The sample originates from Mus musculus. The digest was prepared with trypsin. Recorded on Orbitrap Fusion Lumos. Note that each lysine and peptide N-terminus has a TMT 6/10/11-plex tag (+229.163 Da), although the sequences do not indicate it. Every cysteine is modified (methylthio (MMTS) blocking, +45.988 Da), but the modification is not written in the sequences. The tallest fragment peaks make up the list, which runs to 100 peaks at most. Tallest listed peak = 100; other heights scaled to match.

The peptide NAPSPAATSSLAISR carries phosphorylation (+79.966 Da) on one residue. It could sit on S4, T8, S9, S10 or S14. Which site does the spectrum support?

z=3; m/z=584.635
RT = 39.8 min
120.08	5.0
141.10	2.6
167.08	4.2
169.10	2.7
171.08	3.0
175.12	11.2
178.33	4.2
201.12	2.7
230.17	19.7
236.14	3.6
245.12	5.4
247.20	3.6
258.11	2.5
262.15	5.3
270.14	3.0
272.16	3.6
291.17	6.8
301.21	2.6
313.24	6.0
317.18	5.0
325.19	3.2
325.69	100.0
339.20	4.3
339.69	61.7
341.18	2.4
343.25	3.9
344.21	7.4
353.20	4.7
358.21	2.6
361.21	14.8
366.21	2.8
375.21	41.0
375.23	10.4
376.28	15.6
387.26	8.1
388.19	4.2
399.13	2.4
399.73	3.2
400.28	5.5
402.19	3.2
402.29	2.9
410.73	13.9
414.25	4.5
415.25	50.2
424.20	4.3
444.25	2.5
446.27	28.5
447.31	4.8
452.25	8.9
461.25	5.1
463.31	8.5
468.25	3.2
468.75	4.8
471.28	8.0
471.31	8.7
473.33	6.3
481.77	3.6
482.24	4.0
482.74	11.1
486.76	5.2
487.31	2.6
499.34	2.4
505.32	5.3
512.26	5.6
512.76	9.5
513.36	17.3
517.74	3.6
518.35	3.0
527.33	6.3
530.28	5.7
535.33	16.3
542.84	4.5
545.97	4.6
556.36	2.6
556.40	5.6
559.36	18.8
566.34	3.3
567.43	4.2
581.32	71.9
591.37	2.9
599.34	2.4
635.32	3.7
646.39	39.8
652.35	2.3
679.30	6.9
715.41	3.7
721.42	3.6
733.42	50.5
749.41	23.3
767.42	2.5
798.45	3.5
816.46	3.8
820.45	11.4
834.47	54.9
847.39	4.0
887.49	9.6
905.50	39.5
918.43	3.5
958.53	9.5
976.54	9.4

S4 is the site: NAPS[+79.9663]PAATSSLAISR. The ions y8 at 834.47, y9 at 905.50 and y10 at 976.54 fit S4 and not T8. With the modification on S4 there is a fit to y7 at 733.42, y8 at 834.47 and y9 at 905.50; with it on S9 there is not. y6 at 646.39, y7 at 733.42 and y8 at 834.47 can be explained by S4 but not by S10.

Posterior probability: 99%
Ions assigned: y1 (175.12), y2 (262.15), y3 (375.23), y4 (446.27), y5 (559.36), y6 (646.39), y7 (733.42), y8 (834.47), y9 (905.50), y10 (976.54), b1 (344.21), b2 (415.25), b4 (679.30), b6 (847.39), b7 (918.43), y2-NH3 (245.12), y3-NH3 (358.21), y7-H2O (715.41), y8-H2O (816.46), y9-H2O (887.49), y9-H2O++ (444.25), y10-H2O (958.53), b4-H3PO4 (581.32), b6-H3PO4 (749.41), b7-H3PO4 (820.45), a2 (387.26), int. AP-CO (141.10), int. AP (169.10), int. SL (201.12), int. SLA (272.16), int. PAAT (341.18), whole tag (230.17)